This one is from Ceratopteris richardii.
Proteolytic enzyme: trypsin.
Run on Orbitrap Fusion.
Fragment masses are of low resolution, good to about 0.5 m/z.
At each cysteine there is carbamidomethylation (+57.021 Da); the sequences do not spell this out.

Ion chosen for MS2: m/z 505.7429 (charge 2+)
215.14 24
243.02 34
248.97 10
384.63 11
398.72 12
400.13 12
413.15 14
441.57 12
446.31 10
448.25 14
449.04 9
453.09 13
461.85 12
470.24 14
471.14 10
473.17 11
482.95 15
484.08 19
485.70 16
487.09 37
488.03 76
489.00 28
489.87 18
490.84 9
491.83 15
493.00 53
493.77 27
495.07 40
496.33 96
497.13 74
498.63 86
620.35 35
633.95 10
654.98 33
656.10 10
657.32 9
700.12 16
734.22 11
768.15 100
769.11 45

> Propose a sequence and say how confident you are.
LEIDSYDR
Certainty: 0.95

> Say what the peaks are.
768.15 → y6+
496.33 → p-H2O++
769.11 → y6+ 13C
243.02 → b2+
654.98 → y5+
215.14 → a2+
453.09 → y3+
384.63 → y6++
656.10 → y5+ 13C

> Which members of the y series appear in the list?
y3, y5 and y6.

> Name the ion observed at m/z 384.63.
At m/z 384.63 the ion is y6++, which denotes the last 6 residues (IDSYDR), charge 2+.

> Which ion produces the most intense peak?
m/z 768.15 is labelled y6+, which refers to the last 6 residues (IDSYDR), charge 1+.